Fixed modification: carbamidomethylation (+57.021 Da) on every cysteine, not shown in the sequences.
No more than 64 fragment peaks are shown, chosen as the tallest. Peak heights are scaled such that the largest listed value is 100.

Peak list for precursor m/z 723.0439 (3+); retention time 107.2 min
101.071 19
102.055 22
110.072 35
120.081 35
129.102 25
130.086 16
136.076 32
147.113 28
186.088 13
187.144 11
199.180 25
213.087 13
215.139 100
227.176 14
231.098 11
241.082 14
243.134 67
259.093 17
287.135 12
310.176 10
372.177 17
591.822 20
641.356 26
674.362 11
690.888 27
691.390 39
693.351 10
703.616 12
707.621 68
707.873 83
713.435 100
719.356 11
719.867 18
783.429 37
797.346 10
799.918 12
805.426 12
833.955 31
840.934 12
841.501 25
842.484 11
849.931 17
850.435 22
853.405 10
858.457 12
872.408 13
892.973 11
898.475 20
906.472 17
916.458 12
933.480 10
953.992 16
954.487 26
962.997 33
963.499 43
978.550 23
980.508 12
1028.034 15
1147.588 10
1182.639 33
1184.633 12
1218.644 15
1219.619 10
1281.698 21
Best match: LEEETGQVVGFHQPGSIRLA
Confidence: confident
Modified residues: none | Theoretical neutral mass: 2166.1069 Da | Bond coverage: 9 of 19 | Source protein: Dimethylglycine dehydrogenase, mitochondrial (DMGDH, Q9UI17) | Species: Homo sapiens | Measured neutral mass: 2166.110 Da
Matched peaks:
101.071,immonium Q
102.055,immonium E
110.072,immonium H
120.081,immonium F
186.088,GQ internal
213.087,ET-H2O internal
215.139,a(2)
231.098,ET internal
241.082,EE-H2O internal
243.134,b(2)
259.093,EE internal
287.135,TGQ internal
372.177,b(3)
591.822,y(11) 2+
641.356,y(12) 2+
690.888,y(13) 2+
691.390,y(13) 2+ isotope
713.435,y(7)
783.429,y(15) 2+
833.955,y(16) 2+
898.475,y(17) 2+
953.992,y(18)-H2O 2+
954.487,y(18)-NH3 2+
962.997,y(18) 2+
963.499,y(18) 2+ isotope
978.550,y(9)
1182.639,y(11)
1281.698,y(12)

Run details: organism=Homo sapiens. Experimental condition: method: Q Exactive, LC-MS/MS. For these spectra the fragmentation method was HCD.